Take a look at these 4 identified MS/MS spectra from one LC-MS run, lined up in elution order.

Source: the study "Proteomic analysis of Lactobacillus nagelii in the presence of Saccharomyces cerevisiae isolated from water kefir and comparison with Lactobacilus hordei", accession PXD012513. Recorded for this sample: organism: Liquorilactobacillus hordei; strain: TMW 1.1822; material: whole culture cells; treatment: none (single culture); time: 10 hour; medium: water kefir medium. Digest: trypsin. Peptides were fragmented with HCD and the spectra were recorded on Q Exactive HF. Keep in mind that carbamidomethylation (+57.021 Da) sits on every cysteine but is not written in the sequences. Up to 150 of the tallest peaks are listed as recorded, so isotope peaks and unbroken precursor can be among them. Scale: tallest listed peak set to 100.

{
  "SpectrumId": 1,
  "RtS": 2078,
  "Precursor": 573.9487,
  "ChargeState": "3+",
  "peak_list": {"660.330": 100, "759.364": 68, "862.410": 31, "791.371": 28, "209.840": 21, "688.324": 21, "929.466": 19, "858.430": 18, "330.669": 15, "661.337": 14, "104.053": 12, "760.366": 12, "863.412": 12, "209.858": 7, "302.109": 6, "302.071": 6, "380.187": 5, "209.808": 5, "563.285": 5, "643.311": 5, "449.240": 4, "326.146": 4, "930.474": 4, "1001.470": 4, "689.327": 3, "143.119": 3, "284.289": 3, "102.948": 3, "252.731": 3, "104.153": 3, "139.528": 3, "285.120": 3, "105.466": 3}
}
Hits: {"KSDGTAGAAVAMPNNSTK": "90%"}
PTMs: none; Taxon: Liquorilactobacillus nagelii; Residues whose order the peaks leave open: K1-A8, N15-K18
Identified fragments:
| m/z | ion |
|---|---|
| 660.330 | y(6) |
| 759.364 | b(9) |
| 862.410 | y(8) |
| 791.371 | y(7) |
| 688.324 | b(8) |
| 929.466 | b(11) |
| 858.430 | b(10) |
| 330.669 | y(6)(2+) |
| 661.337 | y(6) M+1 |
| 104.053 | immonium M |
| 760.366 | b(9) M+1 |
| 863.412 | y(8) M+1 |
| 380.187 | b(9)(2+) |
| 563.285 | y(5) |
| 643.311 | y(6)-NH3 |
| 449.240 | y(4) |
| 326.146 | int PNN |
| 930.474 | b(11) M+1 |
| 689.327 | b(8) M+1 |

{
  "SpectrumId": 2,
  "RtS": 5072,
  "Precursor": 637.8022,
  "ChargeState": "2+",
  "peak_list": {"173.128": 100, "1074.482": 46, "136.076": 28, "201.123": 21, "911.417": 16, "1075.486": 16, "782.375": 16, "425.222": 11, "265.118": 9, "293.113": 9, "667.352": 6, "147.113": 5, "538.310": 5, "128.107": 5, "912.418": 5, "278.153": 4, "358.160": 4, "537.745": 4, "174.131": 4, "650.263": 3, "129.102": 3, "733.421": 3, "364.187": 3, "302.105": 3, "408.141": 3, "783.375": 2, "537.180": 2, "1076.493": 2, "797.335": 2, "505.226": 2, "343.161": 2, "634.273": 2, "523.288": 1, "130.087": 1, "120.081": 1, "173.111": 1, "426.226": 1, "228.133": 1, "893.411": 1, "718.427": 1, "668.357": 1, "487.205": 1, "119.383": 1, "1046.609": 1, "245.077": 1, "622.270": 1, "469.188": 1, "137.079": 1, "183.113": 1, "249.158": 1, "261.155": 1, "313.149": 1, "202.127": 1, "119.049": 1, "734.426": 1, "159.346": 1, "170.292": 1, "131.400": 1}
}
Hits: {"SIYEDELFMK": "99%"}
PTMs: none; Residues whose order the peaks leave open: S1-I2
Identified fragments:
| m/z | ion |
|---|---|
| 173.128 | a(2) |
| 1074.482 | y(8) |
| 136.076 | immonium Y |
| 201.123 | b(2) |
| 911.417 | y(7) |
| 1075.486 | y(8) M+1 |
| 782.375 | y(6) |
| 425.222 | y(3) |
| 265.118 | int YE-CO |
| 293.113 | int YE |
| 667.352 | y(5) |
| 147.113 | y(1) |
| 538.310 | y(4) |
| 912.418 | y(7) M+1 |
| 278.153 | y(2) |
| 358.160 | int DEL |
| 537.745 | y(8)(2+) |
| 174.131 | a(2) M+1 |
| 129.102 | y(1)-H2O |
| 364.187 | b(3) |
| 408.141 | int YED |
| 783.375 | y(6) M+1 |
| 537.180 | int YEDE |
| 1076.493 | y(8) M+2 |
| 505.226 | int DELF |
| 130.087 | y(1)-NH3 |
| 120.081 | immonium F |
| 426.226 | y(3) M+1 |
| 893.411 | y(7)-H2O |
| 668.357 | y(5) M+1 |
| 487.205 | int EDEL |
| 245.077 | int ED |
| 137.079 | immonium Y M+1 |
| 183.113 | b(2)-H2O |
| 202.127 | b(2) M+1 |

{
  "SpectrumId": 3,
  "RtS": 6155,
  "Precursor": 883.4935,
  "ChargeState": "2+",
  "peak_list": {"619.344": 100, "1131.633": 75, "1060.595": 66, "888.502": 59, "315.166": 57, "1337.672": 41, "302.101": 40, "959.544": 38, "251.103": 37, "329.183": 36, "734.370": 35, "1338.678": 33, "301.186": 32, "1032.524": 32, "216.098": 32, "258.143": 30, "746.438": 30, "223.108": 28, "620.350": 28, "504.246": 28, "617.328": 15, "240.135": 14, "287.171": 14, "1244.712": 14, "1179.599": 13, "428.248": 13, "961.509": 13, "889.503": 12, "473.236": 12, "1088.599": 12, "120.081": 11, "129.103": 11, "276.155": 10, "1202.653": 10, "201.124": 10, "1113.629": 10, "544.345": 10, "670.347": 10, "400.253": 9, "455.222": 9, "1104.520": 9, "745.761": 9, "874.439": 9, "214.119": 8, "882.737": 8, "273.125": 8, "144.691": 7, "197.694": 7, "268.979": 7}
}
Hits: {"SYLGTLATAAATTGVAGLK": "90%"}
PTMs: none; Taxon: Liquorilactobacillus hordei; Residues whose order the peaks leave open: S1-Y2, L3-T5, G14-K19
Identified fragments:
| m/z | ion |
|---|---|
| 1131.633 | y(13) |
| 1060.595 | y(12) |
| 888.502 | y(10) |
| 315.166 | int ATAA |
| 959.544 | y(11) |
| 251.103 | b(2) |
| 746.438 | y(8) |
| 223.108 | a(2) |
| 504.246 | b(5)-H2O |
| 617.328 | b(6)-H2O |
| 1244.712 | y(14) |
| 889.503 | y(10) M+1 |
| 129.103 | y(1)-H2O |
| 1113.629 | y(13)-H2O |
| 544.345 | y(6) |
| 214.119 | int AAA |
Likely interfering peptide: ISGAVGTFANIDPFVEK, 2+, precursor 882.97. Ions: b(2) 201.124, b(3) 258.143, y(2) 276.155, b(4) 329.183, b(5) 428.248, y(5) 619.344, y(6) 734.370, y(10) 1179.599, y(12) 1337.672

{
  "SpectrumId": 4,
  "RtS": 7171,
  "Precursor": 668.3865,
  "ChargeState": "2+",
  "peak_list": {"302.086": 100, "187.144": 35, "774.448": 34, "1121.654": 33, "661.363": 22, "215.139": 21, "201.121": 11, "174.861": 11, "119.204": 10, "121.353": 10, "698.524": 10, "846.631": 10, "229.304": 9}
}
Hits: {"TLAYLLPLFER": "90%"}
PTMs: none; Taxon: Liquorilactobacillus hordei; Residues whose order the peaks leave open: T1-L2, A3-L5, P7-R11
Identified fragments:
| m/z | ion |
|---|---|
| 187.144 | a(2) |
| 774.448 | y(6) |
| 1121.654 | y(9) |
| 661.363 | y(5) |
| 215.139 | b(2) |